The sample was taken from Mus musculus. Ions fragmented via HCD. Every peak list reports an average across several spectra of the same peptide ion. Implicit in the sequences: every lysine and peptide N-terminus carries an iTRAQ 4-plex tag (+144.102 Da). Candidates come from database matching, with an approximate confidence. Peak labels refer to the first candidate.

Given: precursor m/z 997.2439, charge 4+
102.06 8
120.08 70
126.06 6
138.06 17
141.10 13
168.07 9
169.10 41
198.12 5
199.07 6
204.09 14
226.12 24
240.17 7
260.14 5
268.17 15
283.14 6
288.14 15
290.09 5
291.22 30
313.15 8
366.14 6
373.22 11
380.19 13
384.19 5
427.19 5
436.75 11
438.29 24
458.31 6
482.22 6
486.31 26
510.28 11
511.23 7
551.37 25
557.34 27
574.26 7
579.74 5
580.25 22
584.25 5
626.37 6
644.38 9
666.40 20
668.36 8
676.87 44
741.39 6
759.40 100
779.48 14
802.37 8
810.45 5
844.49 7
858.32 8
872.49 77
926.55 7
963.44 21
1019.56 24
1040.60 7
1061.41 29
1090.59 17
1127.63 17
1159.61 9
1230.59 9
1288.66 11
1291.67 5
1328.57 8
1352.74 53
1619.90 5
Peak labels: 291.22 = y_1, 438.29 = y_2, 551.37 = y_3, 666.40 = y_4, 779.48 = y_5, 926.55 = y_6, 1040.60 = y_7, 1127.63 = y_8, 1352.74 = y_10, 676.87 = y_10 2+, 1619.90 = y_13, 810.45 = y_13 2+, 260.14 = b_1, 373.22 = b_2, 486.31 = b_3, 557.34 = b_4, 644.38 = b_5, 759.40 = b_6, 872.49 = b_7, 1019.56 = b_8, 1090.59 = b_9, 668.36 = y_10-NH3 2+, 1291.67 = y_23-H3PO4 2+, 626.37 = b_5-H2O, 741.39 = b_6-H2O, 1159.61 = b_10-H2O, 1288.66 = b_11-H2O, 458.31 = a_3, 844.49 = a_7, 141.10 = int. PA-CO, 169.10 = int. PA, 198.12 = int. QP-CO, 226.12 = int. QP, 268.17 = int. PAV, 283.14 = int. PGQ, 313.15 = int. PQS, 380.19 = int. PPGQ, 384.19 = int. PTGQ, 427.19 = int. PQSN, 511.23 = int. PPGQM, 574.26 = int. PQSNF, 102.06 = imm(E), 120.08 = imm(F)
Ranked matches:
- DLLASDIFASEPPGQMS(+79.97)PTGQPAVPQSNFLDLFK, probability 65%
- DLLASDIFAS(+79.97)EPPGQMSPTGQPAVPQSNFLDLFK, probability 30%
- DLLASDIFASEPPGQMSPT(+79.97)GQPAVPQSNFLDLFK, probability 5%
Localization is not certain.